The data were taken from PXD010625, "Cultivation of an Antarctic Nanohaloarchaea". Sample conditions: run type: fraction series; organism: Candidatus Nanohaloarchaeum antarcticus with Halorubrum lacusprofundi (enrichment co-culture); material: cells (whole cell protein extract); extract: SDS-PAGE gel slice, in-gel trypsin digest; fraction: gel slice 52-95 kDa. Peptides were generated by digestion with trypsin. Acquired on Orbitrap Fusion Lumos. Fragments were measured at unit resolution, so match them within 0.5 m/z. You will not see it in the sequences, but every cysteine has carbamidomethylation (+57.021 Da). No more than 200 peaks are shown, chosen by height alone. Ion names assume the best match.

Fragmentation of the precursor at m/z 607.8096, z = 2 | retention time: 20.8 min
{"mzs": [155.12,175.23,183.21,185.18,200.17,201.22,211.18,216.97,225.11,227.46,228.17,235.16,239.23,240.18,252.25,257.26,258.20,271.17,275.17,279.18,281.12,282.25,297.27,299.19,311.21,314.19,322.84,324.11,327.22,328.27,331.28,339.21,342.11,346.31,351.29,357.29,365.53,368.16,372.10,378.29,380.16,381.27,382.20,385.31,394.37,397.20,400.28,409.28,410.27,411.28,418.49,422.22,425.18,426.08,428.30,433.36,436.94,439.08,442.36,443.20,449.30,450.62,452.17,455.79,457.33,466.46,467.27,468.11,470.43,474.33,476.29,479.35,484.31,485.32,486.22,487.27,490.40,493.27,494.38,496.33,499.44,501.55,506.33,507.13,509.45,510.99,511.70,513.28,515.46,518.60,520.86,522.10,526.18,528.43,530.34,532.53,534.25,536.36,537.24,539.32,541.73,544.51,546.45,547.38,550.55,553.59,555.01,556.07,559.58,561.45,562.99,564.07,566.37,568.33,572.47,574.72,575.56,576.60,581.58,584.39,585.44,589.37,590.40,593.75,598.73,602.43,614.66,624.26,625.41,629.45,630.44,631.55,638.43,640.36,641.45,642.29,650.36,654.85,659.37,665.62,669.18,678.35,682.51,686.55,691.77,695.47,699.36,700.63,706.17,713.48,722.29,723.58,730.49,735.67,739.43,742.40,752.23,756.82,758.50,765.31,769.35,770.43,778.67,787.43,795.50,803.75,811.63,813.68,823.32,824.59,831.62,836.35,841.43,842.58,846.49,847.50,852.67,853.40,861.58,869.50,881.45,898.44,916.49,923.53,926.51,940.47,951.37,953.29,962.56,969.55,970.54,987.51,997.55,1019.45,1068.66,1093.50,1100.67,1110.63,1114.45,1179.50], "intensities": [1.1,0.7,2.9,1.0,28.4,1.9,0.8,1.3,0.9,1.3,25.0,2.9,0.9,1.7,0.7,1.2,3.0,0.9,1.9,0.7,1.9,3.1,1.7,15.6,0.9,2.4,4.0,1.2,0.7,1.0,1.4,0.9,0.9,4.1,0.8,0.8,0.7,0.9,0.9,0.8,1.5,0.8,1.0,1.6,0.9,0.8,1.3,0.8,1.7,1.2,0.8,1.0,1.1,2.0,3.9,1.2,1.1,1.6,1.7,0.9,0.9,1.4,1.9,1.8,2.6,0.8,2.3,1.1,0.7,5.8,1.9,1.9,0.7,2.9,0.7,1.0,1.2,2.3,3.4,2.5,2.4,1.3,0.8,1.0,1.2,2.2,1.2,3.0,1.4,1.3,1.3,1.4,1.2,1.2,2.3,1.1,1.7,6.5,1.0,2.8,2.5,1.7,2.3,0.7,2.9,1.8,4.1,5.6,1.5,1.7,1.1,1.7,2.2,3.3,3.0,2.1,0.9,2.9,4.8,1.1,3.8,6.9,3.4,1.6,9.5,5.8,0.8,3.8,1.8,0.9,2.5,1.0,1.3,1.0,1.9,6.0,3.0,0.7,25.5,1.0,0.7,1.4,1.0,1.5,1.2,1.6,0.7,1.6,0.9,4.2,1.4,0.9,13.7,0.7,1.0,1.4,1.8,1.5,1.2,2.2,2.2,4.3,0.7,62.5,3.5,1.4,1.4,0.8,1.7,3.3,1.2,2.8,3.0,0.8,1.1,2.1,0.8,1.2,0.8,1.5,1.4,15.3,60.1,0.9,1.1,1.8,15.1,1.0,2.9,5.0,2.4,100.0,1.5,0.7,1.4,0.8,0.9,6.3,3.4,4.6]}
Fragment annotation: 346.31 is y3, 474.33 is y4, 602.43 is y5, 659.37 is y6, 730.49 is y7, 787.43 is y8, 916.49 is y9, 987.51 is y10, 228.17 is b2, 299.19 is b3, 428.30 is b4, 485.32 is b5, 258.20 is y2-NH3, 770.43 is y8-NH3, 898.44 is y9-H2O, 969.55 is y10-H2O, 282.25 is b3-NH3, 467.27 is b5-H2O, 539.32 is b6-NH3, 200.17 is a2, 841.43 is a9, 598.73 is precursor-H2O++, 486.22 is b5 M+1
Sequence: NLAEGAGQQAQK - 0.99
Chemical formula: C49H83N17O19; Mass error: -0.4 ppm; Explained intensity: 56%; Bond coverage: 8 of 11; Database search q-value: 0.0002; Order taken from the database: N1-L2, A10-K12